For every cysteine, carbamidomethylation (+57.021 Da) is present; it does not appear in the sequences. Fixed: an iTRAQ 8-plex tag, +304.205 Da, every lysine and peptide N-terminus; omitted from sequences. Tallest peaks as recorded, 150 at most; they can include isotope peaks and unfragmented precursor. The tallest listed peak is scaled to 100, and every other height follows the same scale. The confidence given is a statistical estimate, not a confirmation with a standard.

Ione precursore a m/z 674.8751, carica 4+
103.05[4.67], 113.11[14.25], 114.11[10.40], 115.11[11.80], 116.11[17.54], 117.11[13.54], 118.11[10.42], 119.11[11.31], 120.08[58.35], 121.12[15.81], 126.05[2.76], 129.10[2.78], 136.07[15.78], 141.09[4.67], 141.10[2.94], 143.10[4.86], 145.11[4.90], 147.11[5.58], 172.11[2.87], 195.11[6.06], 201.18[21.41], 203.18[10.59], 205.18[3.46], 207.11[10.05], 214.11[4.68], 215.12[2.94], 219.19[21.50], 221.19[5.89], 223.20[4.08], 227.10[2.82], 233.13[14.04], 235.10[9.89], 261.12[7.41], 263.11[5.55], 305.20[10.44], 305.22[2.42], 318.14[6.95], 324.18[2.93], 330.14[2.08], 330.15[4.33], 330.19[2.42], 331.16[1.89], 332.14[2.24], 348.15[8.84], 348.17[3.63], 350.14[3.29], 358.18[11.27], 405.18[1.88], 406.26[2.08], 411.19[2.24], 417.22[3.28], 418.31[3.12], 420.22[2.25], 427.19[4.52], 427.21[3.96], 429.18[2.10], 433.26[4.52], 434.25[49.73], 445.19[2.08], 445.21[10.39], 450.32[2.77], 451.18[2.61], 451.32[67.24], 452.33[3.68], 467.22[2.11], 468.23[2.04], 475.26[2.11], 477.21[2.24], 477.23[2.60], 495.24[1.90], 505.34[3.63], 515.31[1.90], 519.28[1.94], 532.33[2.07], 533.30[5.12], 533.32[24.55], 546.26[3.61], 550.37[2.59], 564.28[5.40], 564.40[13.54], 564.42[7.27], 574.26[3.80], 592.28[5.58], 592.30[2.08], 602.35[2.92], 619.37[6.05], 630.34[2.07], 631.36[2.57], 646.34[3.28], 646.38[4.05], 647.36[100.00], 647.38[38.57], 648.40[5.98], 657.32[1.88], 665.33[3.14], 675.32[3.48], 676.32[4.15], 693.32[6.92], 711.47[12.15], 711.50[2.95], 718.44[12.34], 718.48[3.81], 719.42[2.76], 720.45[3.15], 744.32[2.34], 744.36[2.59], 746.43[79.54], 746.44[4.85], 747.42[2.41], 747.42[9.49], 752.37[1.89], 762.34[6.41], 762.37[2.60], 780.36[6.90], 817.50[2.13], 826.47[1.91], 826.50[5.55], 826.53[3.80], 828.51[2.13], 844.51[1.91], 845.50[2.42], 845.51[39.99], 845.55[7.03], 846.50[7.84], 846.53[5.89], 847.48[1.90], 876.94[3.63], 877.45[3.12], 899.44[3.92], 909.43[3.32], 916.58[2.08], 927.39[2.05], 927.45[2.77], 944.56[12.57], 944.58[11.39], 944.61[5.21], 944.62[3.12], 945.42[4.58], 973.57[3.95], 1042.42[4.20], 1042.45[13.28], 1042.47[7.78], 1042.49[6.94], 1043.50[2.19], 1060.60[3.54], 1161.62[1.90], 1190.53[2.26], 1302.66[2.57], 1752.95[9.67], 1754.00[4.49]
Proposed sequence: EVNVVVPPYSFTSFDFLK
Conf.: 0.99
Molecular formula: C115[13C]14H194N26[15N]2O34 | Calculated mass: 2695.4723 Da | Precursor mass error: -0.4 ppm | Observed mass: 2695.471 Da | Order taken from the database: P7-F11
Explained peaks: 451.32 = y1, 564.40 = y2, 711.47 = y3, 826.50 = y4, 973.57 = y5, 1060.60 = y6, 1161.62 = y7, 1752.95 = y12, 434.25 = b1, 533.32 = b2, 647.36 = b3, 746.43 = b4, 845.51 = b5, 944.58 = b6, 646.34 = y8-NH3++, 515.31 = b2-H2O, 630.34 = b3-NH3, 406.26 = a1, 505.34 = a2, 619.37 = a3, 718.44 = a4, 916.58 = a6, 195.11 = internal PP, 358.18 = internal PPY, 451.18 = internal TSFD, 592.28 = internal PPYSF, 693.32 = internal PPYSFT, 136.07 = imm. Y, 113.11 = reporter ion, 114.11 = reporter ion, 115.11 = reporter ion, 116.11 = reporter ion, 117.11 = reporter ion, 118.11 = reporter ion, 119.11 = reporter ion, 121.12 = reporter ion, 846.50 = b5 isotope

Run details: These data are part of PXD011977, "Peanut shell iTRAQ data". Organism of origin: Arachis hypogaea. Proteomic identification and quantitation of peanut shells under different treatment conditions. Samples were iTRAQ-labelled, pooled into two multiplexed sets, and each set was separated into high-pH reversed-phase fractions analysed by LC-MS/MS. Experimental condition: run type: fraction series; material: shell; extract: high-pH reversed-phase peptide fraction; itraq channels: mixed treatment conditions. Cleaved with trypsin. Data were collected on TripleTOF 5600.